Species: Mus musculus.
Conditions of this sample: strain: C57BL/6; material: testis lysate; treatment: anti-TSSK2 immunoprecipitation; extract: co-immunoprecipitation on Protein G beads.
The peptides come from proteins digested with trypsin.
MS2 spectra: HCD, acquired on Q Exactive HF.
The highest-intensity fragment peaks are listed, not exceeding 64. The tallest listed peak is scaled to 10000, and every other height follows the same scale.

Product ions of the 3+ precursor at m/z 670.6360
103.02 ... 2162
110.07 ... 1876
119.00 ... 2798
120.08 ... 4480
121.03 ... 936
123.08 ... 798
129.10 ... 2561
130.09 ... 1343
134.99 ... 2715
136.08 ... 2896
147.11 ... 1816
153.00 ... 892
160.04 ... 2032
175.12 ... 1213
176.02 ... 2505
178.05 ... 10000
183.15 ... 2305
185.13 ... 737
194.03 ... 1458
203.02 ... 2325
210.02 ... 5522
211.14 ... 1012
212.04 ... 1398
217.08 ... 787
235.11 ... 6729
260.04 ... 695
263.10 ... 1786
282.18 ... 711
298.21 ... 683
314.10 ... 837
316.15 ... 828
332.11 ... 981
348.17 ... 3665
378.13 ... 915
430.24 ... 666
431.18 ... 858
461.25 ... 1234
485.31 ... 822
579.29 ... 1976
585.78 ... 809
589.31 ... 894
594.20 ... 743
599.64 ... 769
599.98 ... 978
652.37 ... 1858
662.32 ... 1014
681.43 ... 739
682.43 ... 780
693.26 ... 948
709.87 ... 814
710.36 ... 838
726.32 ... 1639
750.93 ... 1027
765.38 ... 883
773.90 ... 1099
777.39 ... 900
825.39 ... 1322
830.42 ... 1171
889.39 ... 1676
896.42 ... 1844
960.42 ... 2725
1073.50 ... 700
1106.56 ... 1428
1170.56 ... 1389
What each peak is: y1 (175.12), y4 (579.29), y5 (726.32), y6 (889.39), y7 (960.42), y8 (1073.50), y9 (1170.56), y9++ (585.78), b2 (263.10), b3 (378.13), b5 (594.20), b6 (693.26), y5-CH4SO (662.32), y6-CH4SO (825.39), y7-CH4SO (896.42), y9-CH4SO (1106.56), a2 (235.11), int(PIA) (282.18), int(DSE-H2O) (314.10), int(SEV) (316.15), int(DSE) (332.11), int(DSEV) (431.18), imm. F (120.08), imm. Y (136.08)
Rank 1: DFDSEVFPIAYM[Oxidation]SW[Dioxidation]VR 0.85
PTMs: oxidation on M12 and dioxidation on W14 | Monoisotopic mass: 2008.8877 Da | Matched intensity: 37% | Backbone bonds with an ion: 11 of 15 | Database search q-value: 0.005 | Protein: Immunoglobulin heavy variable V15-2 (Ighv15-2, A0A0A6YX72) | Position in protein: 43-58 | Measured neutral mass: 2008.886 Da | Residues whose order the peaks leave open: D1-F2, S4-E5, S13-V15